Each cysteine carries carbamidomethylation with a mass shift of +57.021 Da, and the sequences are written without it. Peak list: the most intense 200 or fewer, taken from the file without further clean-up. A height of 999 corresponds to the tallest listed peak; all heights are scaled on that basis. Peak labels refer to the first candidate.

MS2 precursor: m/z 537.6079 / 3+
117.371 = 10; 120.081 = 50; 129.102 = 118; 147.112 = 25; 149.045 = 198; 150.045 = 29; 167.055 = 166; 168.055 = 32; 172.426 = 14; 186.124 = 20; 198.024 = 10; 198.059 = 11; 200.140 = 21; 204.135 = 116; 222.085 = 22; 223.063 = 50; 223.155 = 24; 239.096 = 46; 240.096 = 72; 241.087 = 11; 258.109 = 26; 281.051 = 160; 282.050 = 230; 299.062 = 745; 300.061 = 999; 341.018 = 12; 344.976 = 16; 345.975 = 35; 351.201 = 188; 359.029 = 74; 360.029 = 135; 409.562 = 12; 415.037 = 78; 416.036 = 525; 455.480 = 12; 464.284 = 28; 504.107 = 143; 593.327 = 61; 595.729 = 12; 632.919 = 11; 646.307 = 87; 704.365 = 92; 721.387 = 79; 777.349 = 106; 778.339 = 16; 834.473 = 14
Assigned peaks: 147.112 is y1 +K, 204.135 is y2 +G, 351.201 is y3 +F, 464.284 is y4 +I, 593.327 is y5 +E, 721.387 is y6 +Q, 834.473 is y7 +L, 200.140 is b2 +AK, 646.307 is b6, 777.349 is b7 +M, 129.102 is y1-H2O, 186.124 is y2-H2O, 704.365 is y6-NH3, 120.081 is imm. F
Matches:
1) AKETTDMLQEIFGK [0.99]
Precursor mass error: -0.2 ppm | Share of listed intensity explained: 20% | Bond coverage: 9 of 13 | Source protein: Putative CRISPR-associated exonuclease, Cas4 family (NVIE_027860, A0A060HNL8) | Taxon: Nitrososphaera viennensis

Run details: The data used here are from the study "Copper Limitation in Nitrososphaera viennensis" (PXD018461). organism=Nitrososphaera viennensis EN76. Conditions of this sample: strain: EN76; material: cells; treatment: copper limitation (TETA chelator); time: 13 days; extract: TRIzol protein extract. The enzyme used for digestion was trypsin. Mass spectrometer: Q Exactive Plus. Processing: isotope clusters collapsed and converted to charge 1; other peaks left as measured.